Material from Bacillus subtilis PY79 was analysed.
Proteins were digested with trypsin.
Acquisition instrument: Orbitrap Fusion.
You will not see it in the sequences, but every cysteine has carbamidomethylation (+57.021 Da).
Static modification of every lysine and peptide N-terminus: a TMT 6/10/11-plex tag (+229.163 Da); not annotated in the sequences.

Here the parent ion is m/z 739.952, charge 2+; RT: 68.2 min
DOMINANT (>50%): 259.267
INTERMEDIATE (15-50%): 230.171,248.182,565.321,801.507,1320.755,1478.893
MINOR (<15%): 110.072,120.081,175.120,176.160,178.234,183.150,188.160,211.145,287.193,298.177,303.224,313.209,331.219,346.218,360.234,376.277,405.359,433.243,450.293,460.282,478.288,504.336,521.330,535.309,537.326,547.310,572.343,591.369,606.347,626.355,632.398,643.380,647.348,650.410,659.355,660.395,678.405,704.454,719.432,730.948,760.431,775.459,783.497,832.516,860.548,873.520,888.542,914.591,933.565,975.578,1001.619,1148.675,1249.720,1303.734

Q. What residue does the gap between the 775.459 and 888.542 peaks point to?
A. It works out to 113.083, which fits leucine or isoleucine (L/I) (residue mass 113.084).

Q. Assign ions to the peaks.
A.
- 120.081: immonium F
- 230.171: cleaved tag
- 298.177: internal-SLP
- 303.224: a1
- 331.219: b1
- 376.277: y1
- 450.293: a2
- 460.282: b2-H2O
- 478.288: b2
- 504.336: y2
- 537.326: a3
- 547.310: b3-H2O
- 565.321: b3
- 591.369: y3
- 650.410: a4
- 660.395: b4-H2O
- 678.405: b4
- 704.454: y4
- 730.948: p-H2O++
- 775.459: b5
- 783.497: y5-H2O
- 801.507: y5
- 860.548: a6
- 888.542: b6
- 914.591: y6
- 975.578: b7
- 1001.619: y7

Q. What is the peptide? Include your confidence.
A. TFSLPLSQK
Reliability: almost certain, 99%

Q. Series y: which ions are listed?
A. y1, y2, y3, y4, y5, y6 and y7.